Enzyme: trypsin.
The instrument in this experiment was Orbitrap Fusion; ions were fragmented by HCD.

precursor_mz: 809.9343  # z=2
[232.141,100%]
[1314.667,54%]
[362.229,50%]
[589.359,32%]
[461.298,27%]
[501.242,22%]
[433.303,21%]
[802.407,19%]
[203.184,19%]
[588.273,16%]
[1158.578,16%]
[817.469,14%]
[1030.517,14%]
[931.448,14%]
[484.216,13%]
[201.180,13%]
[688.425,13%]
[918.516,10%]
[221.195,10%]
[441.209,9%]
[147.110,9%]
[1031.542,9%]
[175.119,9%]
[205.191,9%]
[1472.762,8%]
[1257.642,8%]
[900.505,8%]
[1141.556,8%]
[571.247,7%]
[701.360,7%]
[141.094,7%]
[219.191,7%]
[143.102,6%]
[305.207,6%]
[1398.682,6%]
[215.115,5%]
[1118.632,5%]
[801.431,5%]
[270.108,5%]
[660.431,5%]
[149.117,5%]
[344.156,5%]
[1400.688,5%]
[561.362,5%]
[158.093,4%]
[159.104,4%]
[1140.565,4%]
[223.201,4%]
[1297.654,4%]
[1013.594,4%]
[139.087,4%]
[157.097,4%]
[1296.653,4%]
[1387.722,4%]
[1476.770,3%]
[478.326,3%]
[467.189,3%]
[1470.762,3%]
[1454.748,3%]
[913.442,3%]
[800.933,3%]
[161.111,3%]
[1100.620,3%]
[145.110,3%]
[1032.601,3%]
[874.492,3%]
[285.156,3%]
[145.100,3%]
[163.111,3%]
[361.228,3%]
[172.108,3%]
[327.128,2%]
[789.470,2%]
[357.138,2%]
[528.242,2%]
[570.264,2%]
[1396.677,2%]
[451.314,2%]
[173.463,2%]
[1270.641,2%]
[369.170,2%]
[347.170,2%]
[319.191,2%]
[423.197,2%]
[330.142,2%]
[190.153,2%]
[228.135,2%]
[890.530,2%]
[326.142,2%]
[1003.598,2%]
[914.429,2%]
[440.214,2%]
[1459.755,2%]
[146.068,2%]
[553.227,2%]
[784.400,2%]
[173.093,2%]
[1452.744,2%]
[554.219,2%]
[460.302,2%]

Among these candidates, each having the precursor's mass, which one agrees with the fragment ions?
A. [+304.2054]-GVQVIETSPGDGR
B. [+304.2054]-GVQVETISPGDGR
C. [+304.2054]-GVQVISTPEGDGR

Choose B, [+304.2054]-GVQVETISPGDGR.

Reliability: secure, 99%
Labelled peaks: 158.09 (y1-NH3); 175.12 (y1); 215.12 (y2-NH3); 228.14 (internal VQ); 232.14 (y2); 270.11 (internal PGD); 327.13 (internal PGDG); 330.14 (y3-NH3); 347.17 (y3); 357.14 (internal SPGD); 362.23 (b1); 433.30 (a2); 461.30 (b2); 484.22 (y5-NH3); 501.24 (y5); 561.36 (a3); 570.26 (y6-H2O); 571.25 (y6-NH3); 588.27 (y6); 589.36 (b3); 660.43 (a4); 688.43 (b4); 701.36 (y7); 784.40 (y8-H2O); 800.93 (precursor-H2O^2); 801.43 (precursor-NH3^2); 802.41 (y8); 817.47 (b5); 900.51 (b6-H2O); 913.44 (y9-H2O); 914.43 (y9-NH3); 918.52 (b6); 931.45 (y9); 1013.59 (b7-H2O); 1030.52 (y10); 1100.62 (b8-H2O); 1118.63 (b8); 1140.57 (y11-H2O); 1141.56 (y11-NH3); 1158.58 (y11); 1257.64 (y12); 1387.72 (b11)